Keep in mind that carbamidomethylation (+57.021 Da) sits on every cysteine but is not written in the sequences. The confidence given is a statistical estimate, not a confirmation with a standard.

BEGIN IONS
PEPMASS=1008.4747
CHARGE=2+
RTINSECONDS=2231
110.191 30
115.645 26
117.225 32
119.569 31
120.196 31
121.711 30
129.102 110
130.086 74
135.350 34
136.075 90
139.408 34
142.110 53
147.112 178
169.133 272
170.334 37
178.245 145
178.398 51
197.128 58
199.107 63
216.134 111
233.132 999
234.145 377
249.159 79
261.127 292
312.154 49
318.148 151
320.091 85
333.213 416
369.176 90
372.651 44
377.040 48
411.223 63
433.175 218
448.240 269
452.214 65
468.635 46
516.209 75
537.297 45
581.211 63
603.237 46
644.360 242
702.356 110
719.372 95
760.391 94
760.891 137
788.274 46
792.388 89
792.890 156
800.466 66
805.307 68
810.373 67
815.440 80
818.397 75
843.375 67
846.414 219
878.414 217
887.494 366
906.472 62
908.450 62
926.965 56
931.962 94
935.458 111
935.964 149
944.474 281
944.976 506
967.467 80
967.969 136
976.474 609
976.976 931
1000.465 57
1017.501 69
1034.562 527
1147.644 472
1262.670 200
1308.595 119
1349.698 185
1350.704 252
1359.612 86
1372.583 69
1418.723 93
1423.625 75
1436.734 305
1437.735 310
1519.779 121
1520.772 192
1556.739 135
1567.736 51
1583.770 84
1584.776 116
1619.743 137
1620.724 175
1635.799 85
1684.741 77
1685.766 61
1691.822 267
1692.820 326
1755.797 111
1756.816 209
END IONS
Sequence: M[Oxidation]IGDM[Oxidation]SSDIFSRPVDVSK - 99%
PTMs: oxidation on M1 and oxidation on M5 | Monoisotopic mass: 2014.9340 Da | Mass error: +0.4 ppm | Share of listed intensity explained: 69% | Bond coverage: 15 of 17 | Protein: Phosphoserine aminotransferase (serC, A0A2D3L5L3) | Location: 163-180
Assigned peaks: {"y1-H2O+": 129.10, "y1-NH3+": 130.09, "y1+": 147.11, "b2-CH4SO+": 197.13, "y2-H2O+": 216.13, "a2+": 233.13, "y2+": 234.15, "b2+": 261.13, "int PVD": 312.15, "b3+": 318.15, "int GDM[Oxidation]": 320.09, "y3+": 333.21, "b4-CH4SO+": 369.18, "int PVDV": 411.22, "b4+": 433.18, "y4+": 448.24, "b5-CH4SO+": 516.21, "y6+": 644.36, "y14-CH4SO++": 760.39, "y14-CH4SO++ M+1": 760.89, "y14++": 792.39, "y14++ M+1": 792.89, "y7+": 800.47, "b8-CH4SO+": 805.31, "y16-CH4SO++": 846.41, "y16++": 878.41, "y8+": 887.49, "parent-CH4SO++": 976.47, "parent-CH4SO++ M+1": 976.98, "y9+": 1034.56, "y10+": 1147.64, "y11+": 1262.67, "b12-CH4SO+": 1308.60, "y12+": 1349.70, "y12+ M+1": 1350.70, "b12+": 1372.58, "y13-H2O+": 1418.72, "y13+": 1436.73, "y13+ M+1": 1437.74, "y14-CH4SO+": 1519.78, "y14-CH4SO+ M+1": 1520.77, "y14+": 1583.77, "y14+ M+1": 1584.78, "b15-CH4SO+": 1619.74, "y16-CH4SO+": 1691.82, "y16-CH4SO+ M+1": 1692.82}

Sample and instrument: The sample was obtained from Prevotella intermedia ATCC 25611 = DSM 20706. Experimental condition: strain: ATCC 25611. Protein digestion was performed with trypsin. Measurements were performed with Orbitrap Fusion Lumos as the instrument.